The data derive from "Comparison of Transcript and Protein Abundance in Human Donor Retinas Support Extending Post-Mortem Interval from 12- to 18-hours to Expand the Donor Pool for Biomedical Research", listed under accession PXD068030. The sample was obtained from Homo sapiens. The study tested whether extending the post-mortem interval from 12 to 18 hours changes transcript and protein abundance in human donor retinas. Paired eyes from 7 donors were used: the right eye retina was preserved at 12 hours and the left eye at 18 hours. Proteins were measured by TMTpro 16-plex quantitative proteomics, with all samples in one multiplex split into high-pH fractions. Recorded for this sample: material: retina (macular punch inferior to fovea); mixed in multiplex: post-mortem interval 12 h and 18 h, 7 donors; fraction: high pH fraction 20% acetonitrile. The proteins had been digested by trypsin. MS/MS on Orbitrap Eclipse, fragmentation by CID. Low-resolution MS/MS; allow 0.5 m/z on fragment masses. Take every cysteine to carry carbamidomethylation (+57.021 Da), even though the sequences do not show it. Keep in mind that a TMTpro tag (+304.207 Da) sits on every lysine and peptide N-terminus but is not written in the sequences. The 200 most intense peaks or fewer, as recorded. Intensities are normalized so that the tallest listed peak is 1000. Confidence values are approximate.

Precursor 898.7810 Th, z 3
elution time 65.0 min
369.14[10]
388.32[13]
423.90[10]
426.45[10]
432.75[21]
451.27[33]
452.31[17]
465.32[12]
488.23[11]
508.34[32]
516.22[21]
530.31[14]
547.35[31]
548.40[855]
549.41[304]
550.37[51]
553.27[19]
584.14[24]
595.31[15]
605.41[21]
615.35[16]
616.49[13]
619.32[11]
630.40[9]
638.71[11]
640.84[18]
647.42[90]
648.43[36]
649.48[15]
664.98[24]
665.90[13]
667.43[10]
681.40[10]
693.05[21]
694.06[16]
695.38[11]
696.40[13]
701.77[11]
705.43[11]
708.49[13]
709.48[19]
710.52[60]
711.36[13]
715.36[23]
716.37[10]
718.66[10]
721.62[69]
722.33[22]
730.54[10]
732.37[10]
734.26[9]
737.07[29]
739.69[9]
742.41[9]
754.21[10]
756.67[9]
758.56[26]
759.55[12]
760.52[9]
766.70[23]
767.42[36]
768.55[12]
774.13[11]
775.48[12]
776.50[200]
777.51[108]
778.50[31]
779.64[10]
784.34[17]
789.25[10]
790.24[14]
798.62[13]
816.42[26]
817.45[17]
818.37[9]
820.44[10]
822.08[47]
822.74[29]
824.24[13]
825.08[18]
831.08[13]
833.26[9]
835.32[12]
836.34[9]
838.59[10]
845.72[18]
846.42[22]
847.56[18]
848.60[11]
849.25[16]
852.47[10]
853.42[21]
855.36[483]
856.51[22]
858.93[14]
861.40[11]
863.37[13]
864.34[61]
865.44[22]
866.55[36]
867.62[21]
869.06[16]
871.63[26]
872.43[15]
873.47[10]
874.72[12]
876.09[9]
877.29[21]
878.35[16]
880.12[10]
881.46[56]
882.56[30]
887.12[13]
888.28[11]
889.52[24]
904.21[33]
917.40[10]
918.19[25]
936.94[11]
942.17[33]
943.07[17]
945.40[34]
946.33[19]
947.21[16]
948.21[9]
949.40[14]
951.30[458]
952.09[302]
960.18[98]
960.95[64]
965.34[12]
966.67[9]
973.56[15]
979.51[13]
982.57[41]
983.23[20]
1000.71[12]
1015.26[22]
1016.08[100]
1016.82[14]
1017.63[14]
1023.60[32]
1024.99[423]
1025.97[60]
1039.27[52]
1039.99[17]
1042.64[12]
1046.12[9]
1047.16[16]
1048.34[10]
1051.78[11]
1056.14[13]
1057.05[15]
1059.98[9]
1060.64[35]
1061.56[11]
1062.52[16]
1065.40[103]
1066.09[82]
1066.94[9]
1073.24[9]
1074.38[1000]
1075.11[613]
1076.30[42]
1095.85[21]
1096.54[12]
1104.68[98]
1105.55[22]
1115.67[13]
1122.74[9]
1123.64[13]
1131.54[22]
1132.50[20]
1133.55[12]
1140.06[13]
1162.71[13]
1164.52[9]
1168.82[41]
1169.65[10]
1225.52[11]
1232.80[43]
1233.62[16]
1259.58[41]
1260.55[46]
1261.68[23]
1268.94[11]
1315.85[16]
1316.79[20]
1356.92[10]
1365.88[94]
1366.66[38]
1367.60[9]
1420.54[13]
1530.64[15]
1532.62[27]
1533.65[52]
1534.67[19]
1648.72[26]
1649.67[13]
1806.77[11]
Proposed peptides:
* CSYTEDAQCIDGTIEVPK	90%
PTMs: only the fixed ones
Mass error: +1.4 ppm
Backbone bonds with an ion: 12 of 17
Organism: Homo sapiens
Observed mass: 2693.321 Da
Order not fixed by the main ion series: C1-Y3, C9-I10, D11-T13
Interpreted peaks: 1074.38 b16 2+, 548.40 y2, 951.30 b14-H2O 2+, 549.41 y2 iso1, 776.50 y4, 777.51 y4 iso1, 1065.40 b16-H2O 2+ or b16-NH3 2+, 960.18 b14 2+, 647.42 y3, 1259.58 b8, 648.43 y3 iso1, 1060.64 b6, 945.40 b5, 451.27 y1, 1532.62 b10, 816.42 b4, 871.63 y5-H2O, 889.52 y5, 715.36 b3, 1131.54 b7, 946.33 b5 iso1, 817.45 b4 iso1, 1061.56 b6 iso1, 716.37 b3 iso1